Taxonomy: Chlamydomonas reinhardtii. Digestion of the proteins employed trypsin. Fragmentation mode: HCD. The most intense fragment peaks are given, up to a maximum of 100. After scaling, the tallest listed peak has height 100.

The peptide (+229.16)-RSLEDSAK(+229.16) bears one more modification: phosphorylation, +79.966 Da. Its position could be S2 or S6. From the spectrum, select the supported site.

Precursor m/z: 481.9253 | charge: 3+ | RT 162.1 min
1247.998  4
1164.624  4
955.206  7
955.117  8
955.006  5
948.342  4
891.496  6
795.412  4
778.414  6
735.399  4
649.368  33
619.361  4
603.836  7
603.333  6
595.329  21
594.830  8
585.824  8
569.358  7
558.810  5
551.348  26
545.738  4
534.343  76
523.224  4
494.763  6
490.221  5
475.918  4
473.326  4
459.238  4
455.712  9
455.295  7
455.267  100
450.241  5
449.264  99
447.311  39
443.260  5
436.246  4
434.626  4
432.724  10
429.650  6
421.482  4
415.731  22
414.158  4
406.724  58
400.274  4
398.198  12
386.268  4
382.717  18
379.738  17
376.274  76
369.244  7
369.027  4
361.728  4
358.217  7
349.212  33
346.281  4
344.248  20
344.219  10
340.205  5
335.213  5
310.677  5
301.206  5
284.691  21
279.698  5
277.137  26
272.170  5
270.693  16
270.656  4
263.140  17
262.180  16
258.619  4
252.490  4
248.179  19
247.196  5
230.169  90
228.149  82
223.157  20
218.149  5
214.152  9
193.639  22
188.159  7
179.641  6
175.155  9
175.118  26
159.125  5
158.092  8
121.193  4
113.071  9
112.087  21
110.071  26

The modified residue is S2: (+229.16)-RS(+79.97)LEDSAK(+229.16). Localization to S2 is in line with b2^2 at 277.137, y3 at 534.343 and y4 at 649.368; localization to S6 is not.

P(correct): 0.99
Ions assigned:
376.274  y1
447.311  y2
534.343  y3
649.368  y4
778.414  y5
891.496  y6
386.268  b1
193.639  b1^2
277.137  b2^2
398.198  b4^2
455.712  b5^2
455.295  b2-H3PO4
228.149  b2-H3PO4^2
284.691  b3-H3PO4^2
349.212  b4-H3PO4^2
406.724  b5-H3PO4^2
450.241  b6-H3PO4^2
490.221  b6-H2O^2
449.264  precursor-H3PO4^3
475.918  precursor-H2O^3
112.087  imm(R-NH3)
230.169  intact tag